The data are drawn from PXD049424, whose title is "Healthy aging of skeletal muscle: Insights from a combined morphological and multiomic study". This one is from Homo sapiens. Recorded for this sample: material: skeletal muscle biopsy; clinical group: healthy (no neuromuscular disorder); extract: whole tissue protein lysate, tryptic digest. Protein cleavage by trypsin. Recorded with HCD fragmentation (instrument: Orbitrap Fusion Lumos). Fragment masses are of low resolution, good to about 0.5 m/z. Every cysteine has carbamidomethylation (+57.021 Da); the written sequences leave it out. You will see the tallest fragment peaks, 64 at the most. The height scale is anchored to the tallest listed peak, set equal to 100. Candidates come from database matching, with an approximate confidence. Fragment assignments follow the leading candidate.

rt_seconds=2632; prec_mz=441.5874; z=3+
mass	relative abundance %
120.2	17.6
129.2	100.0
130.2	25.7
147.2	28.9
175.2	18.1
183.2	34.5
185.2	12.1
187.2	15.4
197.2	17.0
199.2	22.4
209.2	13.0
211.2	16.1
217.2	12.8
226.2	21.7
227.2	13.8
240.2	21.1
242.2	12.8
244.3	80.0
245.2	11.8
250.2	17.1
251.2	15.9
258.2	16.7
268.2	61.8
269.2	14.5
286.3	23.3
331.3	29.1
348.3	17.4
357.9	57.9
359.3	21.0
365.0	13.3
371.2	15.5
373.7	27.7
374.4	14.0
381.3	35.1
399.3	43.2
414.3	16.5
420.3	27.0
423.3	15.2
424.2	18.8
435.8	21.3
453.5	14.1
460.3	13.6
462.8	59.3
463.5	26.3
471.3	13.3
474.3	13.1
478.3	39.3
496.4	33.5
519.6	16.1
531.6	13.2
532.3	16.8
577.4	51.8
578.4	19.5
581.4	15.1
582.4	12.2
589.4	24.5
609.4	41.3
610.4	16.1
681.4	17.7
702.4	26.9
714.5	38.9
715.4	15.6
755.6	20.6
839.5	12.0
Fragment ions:
ion	m/z
y1-18	129.2
y2	244.3
b2-18	268.2
y8(2+)	462.8
y6(2+)	357.9
y5	577.4
b3	399.3
b5	609.4
y4	478.3
y6	714.5
b3-18	381.3
b4	496.4
y3	331.3
y1	147.2
b2	286.3
y2-18	226.2
prec-18(3+)	435.8
y5 iso1	578.4
immonium F	120.2
a2	258.2
y7(2+) or b7-18(2+)	414.3
b5 iso1	610.4
y9(2+)	519.6
y6 iso1	715.4
b7(2+)	423.3
y4-18	460.3
b6-18(2+)	365.0
Candidate: [+27.9949]-EKIPLHVFSPK, probability 90%
Mods: formylation on the N-terminus; Molecular formula: C63H99N15O16; Share of listed intensity explained: 58%; Backbone bonds with an ion: 9 of 10